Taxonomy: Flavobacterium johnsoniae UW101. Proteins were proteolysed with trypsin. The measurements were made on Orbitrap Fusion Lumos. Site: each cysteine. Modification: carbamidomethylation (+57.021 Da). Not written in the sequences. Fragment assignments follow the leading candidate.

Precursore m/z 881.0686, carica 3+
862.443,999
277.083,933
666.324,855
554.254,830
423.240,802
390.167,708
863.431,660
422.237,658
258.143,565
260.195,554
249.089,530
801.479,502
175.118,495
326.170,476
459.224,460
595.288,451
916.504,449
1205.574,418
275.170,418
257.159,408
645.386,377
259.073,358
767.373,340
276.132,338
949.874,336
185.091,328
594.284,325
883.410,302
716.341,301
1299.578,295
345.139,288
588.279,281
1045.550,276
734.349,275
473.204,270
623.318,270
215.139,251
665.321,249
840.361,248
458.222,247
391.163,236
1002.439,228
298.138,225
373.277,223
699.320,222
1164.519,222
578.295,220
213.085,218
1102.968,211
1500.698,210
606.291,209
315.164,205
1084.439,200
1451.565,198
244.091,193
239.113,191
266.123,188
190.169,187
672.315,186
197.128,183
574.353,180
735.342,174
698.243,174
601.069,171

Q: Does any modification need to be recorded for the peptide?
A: Yes; oxidation on M1 and deamidation on N15.

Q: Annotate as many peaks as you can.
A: 260.195 y2, 373.277 y3, 574.353 y5, 645.386 y6, 801.479 y8, 916.504 y9, 1045.550 y10, 1205.574 y11, 1500.698 y14, 883.410 y16++, 277.083 b2, 390.167 b3, 1299.578 b11, 594.284 y11-H2O++, 213.085 b2-CH4SO, 259.073 b2-H2O, 326.170 b3-CH4SO, 473.204 b4-H2O, 249.089 a2, 258.143 internal VAS, 315.164 internal SNL

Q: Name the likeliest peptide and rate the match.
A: M[+15.9949]ELTFTHHQSAHCEN[+0.9840]GVASNLLK
Assignment confidence: 99%

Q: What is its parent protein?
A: Peptidase (Fjoh_1097, A5FKZ1), residues 1 to 23.